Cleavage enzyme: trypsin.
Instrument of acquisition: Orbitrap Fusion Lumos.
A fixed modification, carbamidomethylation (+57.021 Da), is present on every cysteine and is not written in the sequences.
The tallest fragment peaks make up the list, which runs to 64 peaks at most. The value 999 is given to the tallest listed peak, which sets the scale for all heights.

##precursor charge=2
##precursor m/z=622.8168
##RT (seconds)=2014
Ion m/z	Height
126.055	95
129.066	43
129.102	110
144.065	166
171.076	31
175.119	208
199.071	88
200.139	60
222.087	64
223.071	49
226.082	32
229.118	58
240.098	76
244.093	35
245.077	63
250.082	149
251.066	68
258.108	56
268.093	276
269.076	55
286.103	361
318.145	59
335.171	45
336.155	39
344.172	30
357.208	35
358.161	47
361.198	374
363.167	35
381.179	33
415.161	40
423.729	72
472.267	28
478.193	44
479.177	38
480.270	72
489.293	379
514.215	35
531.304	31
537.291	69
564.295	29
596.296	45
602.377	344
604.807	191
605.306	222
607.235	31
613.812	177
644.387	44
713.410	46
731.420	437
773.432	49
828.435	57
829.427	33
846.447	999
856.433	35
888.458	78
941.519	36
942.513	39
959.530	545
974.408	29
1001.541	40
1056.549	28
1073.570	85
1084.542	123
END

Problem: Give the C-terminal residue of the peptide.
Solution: Arginine, written R.

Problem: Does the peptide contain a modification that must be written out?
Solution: Yes, report acetylation on the N-terminus.

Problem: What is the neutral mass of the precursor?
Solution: 1243.619 Da, calculated as (m/z − 1.00728) × 2.

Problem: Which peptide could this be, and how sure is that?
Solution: [+42.0106]-ENLDEIKWR, 0.90

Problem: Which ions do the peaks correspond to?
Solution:
175.119	y1
361.198	y2
489.293	y3
602.377	y4
731.420	y5
846.447	y6
423.729	y6(2+)
959.530	y7
480.270	y7(2+)
1073.570	y8
537.291	y8(2+)
286.103	b2
514.215	b4
344.172	y2-NH3
472.267	y3-NH3
713.410	y5-H2O
357.208	y5-H2O(2+)
828.435	y6-H2O
829.427	y6-NH3
941.519	y7-H2O
942.513	y7-NH3
1056.549	y8-NH3
268.093	b2-H2O
269.076	b2-NH3
381.179	b3-H2O
144.065	a1
258.108	a2
613.812	precursor-H2O(2+)
229.118	internal-LD
245.077	internal-DE
358.161	internal-LDE

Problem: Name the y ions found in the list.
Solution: y1, y2, y3, y4, y5, y6, y7 and y8.

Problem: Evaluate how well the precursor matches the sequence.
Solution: Using the theoretical m/z of 622.8171, one obtains an error of -0.5 ppm.

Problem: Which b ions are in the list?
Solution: b2 and b4.